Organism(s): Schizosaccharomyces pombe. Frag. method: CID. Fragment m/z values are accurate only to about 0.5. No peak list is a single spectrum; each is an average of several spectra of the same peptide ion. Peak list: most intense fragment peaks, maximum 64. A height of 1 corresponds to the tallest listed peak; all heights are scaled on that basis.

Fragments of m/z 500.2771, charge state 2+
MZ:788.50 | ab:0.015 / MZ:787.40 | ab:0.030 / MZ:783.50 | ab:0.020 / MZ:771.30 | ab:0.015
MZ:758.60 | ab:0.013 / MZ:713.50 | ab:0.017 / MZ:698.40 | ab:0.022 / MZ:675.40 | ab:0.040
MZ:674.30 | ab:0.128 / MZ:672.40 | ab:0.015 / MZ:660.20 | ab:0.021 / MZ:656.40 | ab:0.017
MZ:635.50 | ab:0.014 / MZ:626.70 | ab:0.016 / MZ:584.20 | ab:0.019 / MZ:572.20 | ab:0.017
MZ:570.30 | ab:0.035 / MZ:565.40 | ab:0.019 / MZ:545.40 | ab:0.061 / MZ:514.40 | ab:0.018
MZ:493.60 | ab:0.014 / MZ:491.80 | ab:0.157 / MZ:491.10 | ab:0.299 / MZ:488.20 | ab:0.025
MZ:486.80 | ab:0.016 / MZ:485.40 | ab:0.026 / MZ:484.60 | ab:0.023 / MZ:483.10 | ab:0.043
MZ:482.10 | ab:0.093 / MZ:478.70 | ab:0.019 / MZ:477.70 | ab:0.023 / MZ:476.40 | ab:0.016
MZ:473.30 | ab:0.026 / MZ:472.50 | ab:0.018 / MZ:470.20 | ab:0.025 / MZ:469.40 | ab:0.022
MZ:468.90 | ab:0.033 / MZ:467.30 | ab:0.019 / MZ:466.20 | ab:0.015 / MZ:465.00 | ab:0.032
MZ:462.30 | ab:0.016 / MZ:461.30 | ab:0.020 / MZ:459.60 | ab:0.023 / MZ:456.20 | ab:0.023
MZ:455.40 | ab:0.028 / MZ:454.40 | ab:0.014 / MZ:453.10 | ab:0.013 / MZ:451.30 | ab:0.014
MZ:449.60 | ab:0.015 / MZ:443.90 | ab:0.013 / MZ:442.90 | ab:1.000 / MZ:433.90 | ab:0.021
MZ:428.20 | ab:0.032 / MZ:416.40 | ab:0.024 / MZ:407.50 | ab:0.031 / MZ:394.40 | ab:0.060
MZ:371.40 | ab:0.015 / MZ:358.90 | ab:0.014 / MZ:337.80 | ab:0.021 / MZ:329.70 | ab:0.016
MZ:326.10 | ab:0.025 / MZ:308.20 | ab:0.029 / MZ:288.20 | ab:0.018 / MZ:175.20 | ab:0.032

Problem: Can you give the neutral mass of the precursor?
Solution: Multiplying (m/z − 1.00728) by 2 gives a neutral mass of 998.540 Da.

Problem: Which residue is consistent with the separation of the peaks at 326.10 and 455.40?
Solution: The gap amounts to 129.30; the matching residue is glutamate (E) at residue mass 129.04.

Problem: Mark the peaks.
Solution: 175.20 = y1 +R, 416.40 = y3 +IK, 545.40 = y4 +E, 674.30 = y5 +E, 337.80 = y5++, 787.40 = y6 +L, 394.40 = y6++, 442.90 = y7++ +P, 326.10 = b3 +DPL, 455.40 = b4 +E, 308.20 = b3-H2O, 491.10 = prec-H2O++, 675.40 = y5 iso1, 788.50 = y6 iso1

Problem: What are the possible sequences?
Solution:
1) DPLEEIKR, probability 0.99

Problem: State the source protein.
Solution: Cell division control protein 31 (cdc31, O74435), residues 107 to 114.